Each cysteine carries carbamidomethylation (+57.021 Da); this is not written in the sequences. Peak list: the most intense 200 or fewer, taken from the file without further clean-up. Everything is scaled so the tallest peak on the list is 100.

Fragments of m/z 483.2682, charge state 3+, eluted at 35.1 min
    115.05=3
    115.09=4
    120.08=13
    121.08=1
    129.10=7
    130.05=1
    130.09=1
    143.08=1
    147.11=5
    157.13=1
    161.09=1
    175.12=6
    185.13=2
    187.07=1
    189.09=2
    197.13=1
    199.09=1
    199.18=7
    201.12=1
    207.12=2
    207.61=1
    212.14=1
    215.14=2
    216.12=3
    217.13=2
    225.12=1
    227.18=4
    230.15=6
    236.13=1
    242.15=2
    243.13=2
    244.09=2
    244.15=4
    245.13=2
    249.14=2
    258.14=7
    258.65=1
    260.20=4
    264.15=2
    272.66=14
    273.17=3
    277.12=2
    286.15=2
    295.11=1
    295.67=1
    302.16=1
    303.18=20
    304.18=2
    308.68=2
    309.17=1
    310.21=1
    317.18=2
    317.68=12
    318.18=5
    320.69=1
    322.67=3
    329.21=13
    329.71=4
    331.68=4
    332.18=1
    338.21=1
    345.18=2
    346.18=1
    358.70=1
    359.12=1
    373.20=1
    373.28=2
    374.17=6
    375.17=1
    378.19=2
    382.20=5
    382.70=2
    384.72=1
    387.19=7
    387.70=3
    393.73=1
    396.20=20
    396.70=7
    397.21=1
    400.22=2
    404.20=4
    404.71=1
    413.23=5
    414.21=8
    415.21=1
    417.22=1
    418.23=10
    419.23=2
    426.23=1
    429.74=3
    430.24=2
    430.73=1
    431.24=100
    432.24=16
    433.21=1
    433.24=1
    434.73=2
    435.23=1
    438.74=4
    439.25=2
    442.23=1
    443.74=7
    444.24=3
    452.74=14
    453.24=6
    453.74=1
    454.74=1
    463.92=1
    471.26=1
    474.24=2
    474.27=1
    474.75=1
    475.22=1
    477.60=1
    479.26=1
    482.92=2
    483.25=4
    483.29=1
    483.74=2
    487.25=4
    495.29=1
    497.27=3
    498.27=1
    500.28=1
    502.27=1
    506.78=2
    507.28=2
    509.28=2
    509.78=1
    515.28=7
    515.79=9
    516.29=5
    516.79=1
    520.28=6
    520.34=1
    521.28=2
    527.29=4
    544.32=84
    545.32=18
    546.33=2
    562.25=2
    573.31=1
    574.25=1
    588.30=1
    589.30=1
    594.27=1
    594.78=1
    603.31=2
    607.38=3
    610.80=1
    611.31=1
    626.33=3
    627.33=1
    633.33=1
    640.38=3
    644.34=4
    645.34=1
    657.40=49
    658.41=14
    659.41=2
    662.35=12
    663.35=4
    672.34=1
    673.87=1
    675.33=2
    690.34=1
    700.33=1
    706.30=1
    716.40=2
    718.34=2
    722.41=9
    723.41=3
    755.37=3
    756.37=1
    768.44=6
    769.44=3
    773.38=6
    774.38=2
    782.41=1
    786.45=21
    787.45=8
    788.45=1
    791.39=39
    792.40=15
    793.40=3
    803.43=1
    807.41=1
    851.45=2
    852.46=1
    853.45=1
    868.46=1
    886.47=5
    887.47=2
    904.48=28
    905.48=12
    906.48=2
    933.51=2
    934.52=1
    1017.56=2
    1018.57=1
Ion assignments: 175.12 -> y1, 303.18 -> y2, 431.24 -> y3, 216.12 -> y3²⁺, 544.32 -> y4, 272.66 -> y4²⁺, 657.40 -> y5, 329.21 -> y5²⁺, 786.45 -> y6, 393.73 -> y6²⁺, 933.51 -> y7, 515.79 -> y8²⁺, 673.87 -> y11²⁺, 230.15 -> b2, 317.18 -> b3, 418.23 -> b4, 515.28 -> b5, 258.14 -> b5²⁺, 662.35 -> b6, 331.68 -> b6²⁺, 791.39 -> b7, 396.20 -> b7²⁺, 904.48 -> b8, 452.74 -> b8²⁺, 1017.56 -> b9, 509.28 -> b9²⁺, 573.31 -> b10²⁺, 286.15 -> y2-NH3, 413.23 -> y3-H2O, 414.21 -> y3-NH3, 207.61 -> y3-NH3²⁺, 527.29 -> y4-NH3, 264.15 -> y4-NH3²⁺, 640.38 -> y5-NH3, 320.69 -> y5-NH3²⁺, 768.44 -> y6-H2O, 384.72 -> y6-H2O²⁺, 506.78 -> y8-H2O²⁺, 507.28 -> y8-NH3²⁺, 212.14 -> b2-H2O, 400.22 -> b4-H2O, 497.27 -> b5-H2O, 249.14 -> b5-H2O²⁺, 644.34 -> b6-H2O, 322.67 -> b6-H2O²⁺, 773.38 -> b7-H2O, 387.19 -> b7-H2O²⁺, 886.47 -> b8-H2O, 443.74 -> b8-H2O²⁺, 500.28 -> b9-H2O²⁺, 161.09 -> internal ST-CO, 189.09 -> internal ST, 199.18 -> internal LI-CO, 215.14 -> internal EL-CO, 217.13 -> internal PF-CO, 225.12 -> internal EL-H2O, 227.18 -> internal LI, 242.15 -> internal IQ, 243.13 -> internal EL, 245.13 -> internal PF, 277.12 -> internal FE, 346.18 -> internal TPF, 374.17 -> internal PFE, 433.21 -> internal STPF, 475.22 -> internal TPFE, 483.29 -> internal LIQQ, 487.25 -> internal PFEL, 120.08 -> immonium F, 121.08 -> immonium F iso1, 258.65 -> b5²⁺ iso1, 273.17 -> y4²⁺ iso1, 304.18 -> y2 iso1, 329.71 -> y5²⁺ iso1, 332.18 -> b6²⁺ iso1, 375.17 -> internal PFE iso1, 387.70 -> b7-H2O²⁺ iso1, 396.70 -> b7²⁺ iso1, 415.21 -> y3-NH3 iso1, 419.23 -> b4 iso1, 432.24 -> y3 iso1, 433.24 -> y3 iso2, 444.24 -> b8-H2O²⁺ iso1, 453.24 -> b8²⁺ iso1, 453.74 -> b8²⁺ iso2, 498.27 -> b5-H2O iso1, 509.78 -> b9²⁺ iso1, 516.29 -> y8²⁺ iso1, 516.79 -> y8²⁺ iso2, 545.32 -> y4 iso1, 546.33 -> y4 iso2, 645.34 -> b6-H2O iso1, 658.41 -> y5 iso1, 659.41 -> y5 iso2, 663.35 -> b6 iso1, 769.44 -> y6-H2O iso1, 774.38 -> b7-H2O iso1, 787.45 -> y6 iso1, 788.45 -> y6 iso2, 792.40 -> b7 iso1, 793.40 -> b7 iso2, 887.47 -> b8-H2O iso1, 905.48 -> b8 iso1, 906.48 -> b8 iso2, 934.52 -> y7 iso1, 1018.57 -> b9 iso1
Best hit: TKSTPFELIQQR, 98%
Monoisotopic mass: 1446.7831 Da | Mass error: -0.2 ppm | Matched intensity: 80% | Cleavages seen: 11 of 11 | Order taken from the database: none

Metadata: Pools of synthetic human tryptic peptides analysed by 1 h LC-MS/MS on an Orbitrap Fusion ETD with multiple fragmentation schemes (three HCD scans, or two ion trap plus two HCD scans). Experimental condition: run type: standard. The peptide ions were fragmented by HCD. The sample consists of synthetic peptides.